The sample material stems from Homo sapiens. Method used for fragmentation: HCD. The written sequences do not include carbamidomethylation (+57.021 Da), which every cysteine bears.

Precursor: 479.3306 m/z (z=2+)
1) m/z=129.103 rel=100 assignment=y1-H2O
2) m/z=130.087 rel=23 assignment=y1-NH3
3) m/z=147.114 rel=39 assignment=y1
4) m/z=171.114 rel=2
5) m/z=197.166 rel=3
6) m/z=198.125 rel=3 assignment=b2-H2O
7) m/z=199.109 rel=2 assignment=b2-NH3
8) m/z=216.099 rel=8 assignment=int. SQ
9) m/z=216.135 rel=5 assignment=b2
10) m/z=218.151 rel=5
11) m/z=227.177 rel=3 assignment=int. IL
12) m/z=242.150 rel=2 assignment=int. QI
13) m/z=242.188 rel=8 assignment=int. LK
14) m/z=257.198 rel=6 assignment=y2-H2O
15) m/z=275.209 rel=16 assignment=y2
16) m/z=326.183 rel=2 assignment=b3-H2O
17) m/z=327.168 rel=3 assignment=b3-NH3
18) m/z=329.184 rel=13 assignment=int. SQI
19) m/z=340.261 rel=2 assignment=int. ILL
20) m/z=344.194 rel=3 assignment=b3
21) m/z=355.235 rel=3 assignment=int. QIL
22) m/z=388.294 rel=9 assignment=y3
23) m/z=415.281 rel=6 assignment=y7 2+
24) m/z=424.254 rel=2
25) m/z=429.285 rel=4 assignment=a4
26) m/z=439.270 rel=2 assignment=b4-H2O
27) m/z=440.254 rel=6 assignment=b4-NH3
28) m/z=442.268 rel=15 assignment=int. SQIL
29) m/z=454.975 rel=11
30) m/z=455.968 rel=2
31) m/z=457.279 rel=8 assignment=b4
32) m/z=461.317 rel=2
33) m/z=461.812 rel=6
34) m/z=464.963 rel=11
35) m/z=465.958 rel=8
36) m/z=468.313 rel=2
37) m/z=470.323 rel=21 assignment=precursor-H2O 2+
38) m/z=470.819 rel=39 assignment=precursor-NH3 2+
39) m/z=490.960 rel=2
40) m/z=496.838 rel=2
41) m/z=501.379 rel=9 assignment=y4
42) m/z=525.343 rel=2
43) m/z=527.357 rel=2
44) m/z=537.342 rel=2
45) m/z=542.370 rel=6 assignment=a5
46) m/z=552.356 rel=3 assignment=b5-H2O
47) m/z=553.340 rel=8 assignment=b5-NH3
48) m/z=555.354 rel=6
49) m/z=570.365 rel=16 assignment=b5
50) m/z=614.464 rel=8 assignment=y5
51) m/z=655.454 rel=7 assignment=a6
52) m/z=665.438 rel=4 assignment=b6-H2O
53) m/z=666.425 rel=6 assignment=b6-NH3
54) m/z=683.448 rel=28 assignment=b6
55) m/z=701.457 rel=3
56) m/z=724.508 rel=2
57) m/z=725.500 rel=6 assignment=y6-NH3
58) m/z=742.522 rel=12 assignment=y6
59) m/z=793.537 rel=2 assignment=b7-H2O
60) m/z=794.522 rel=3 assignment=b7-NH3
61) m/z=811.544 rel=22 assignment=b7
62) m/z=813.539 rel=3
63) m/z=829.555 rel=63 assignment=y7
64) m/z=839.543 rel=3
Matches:
#1 KSQILLKK, probability 99%
PTMs: none | Elemental formula: C44H84N12O11 | Monoisotopic mass: 956.6383 Da | From protein: Myosin light chain kinase 2, skeletal/cardiac muscle (MYLK2, Q9H1R3)